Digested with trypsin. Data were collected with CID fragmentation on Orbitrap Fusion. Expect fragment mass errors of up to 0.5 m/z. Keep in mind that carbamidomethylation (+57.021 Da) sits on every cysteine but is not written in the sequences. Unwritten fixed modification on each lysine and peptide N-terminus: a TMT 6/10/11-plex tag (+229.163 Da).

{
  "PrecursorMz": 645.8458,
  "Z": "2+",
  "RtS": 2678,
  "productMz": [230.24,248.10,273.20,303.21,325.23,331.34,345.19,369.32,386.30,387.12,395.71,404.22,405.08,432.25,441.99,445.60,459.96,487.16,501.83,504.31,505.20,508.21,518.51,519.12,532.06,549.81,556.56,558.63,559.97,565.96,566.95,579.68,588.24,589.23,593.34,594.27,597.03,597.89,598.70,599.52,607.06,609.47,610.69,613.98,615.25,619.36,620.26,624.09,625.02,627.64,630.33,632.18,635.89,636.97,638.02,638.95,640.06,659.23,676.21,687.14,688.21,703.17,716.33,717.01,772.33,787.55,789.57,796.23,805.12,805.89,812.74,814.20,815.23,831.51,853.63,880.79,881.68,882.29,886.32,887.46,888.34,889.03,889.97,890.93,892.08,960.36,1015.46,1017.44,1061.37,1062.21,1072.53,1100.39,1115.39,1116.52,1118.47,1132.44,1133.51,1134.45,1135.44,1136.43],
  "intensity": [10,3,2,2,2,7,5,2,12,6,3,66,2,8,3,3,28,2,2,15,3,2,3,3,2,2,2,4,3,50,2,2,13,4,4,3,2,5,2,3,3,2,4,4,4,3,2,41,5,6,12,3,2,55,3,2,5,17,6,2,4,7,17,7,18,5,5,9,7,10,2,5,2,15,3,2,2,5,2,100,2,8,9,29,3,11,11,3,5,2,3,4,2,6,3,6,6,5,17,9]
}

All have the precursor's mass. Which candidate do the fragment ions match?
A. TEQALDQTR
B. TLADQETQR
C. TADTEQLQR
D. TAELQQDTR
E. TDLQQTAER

Chosen: A (TEQALDQTR).

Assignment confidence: high, 99%
Fragment matches:
303.21  a1
404.22  y3
405.08  y3 13C
432.25  a2
459.96  b2
519.12  y4
588.24  b3
589.23  b3 13C
615.25  y5-NH3
632.18  y5
636.97  parent-H2O 2+
659.23  b4
772.33  b5
831.51  y7
887.46  b6
888.34  b6 13C
960.36  y8
1015.46  b7
1116.52  b8